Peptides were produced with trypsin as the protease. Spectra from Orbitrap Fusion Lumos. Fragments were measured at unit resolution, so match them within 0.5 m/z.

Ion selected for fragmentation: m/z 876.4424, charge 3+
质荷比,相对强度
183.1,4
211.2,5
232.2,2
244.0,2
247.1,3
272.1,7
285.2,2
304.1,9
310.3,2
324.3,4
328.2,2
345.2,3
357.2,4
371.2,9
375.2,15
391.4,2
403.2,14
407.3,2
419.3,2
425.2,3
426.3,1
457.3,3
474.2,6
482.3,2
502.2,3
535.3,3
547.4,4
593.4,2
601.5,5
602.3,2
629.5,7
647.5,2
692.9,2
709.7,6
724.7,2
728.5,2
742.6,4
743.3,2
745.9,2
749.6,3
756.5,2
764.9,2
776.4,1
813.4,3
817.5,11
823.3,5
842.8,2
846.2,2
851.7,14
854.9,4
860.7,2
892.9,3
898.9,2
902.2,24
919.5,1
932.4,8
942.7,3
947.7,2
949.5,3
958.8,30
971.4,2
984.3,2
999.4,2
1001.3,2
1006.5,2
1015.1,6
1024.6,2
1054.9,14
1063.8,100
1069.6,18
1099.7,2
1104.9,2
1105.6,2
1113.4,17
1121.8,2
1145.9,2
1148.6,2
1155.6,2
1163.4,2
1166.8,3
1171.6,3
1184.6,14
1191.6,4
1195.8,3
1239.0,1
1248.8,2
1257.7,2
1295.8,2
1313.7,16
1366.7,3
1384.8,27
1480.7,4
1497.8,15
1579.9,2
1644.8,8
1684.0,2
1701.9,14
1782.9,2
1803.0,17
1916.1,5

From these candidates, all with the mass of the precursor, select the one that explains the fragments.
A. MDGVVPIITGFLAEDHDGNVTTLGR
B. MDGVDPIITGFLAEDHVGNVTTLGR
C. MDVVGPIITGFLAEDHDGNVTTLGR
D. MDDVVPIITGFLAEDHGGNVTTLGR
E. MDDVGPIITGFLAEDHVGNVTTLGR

The answer is MDGVVPIITGFLAEDHDGNVTTLGR, option A.

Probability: 99%
Marked peaks: y20++ (1063.8), y18++ (958.8), y13 (1384.8), y17++ (902.2), y10 (1069.6), y17 (1803.0), y21++ (1113.4), y12 (1313.7), y14 (1497.8), a4 (375.2), y16++ (851.7), y20-H2O++ or y20-NH3++ (1054.9), y16 (1701.9), b4 (403.2), y11 (1184.6), y8 (817.5), b3 (304.1), y15 (1644.8), y9 (932.4), y6-NH3 (629.5), y19++ (1015.1), y18 (1916.1), y14-NH3 (1480.7), y5 (547.4), y14++ (749.6), b2 (247.1), b5 (502.2), y10++ (535.3), y13-H2O (1366.7), y3 (345.2), y13++ (692.9), y2 (232.2)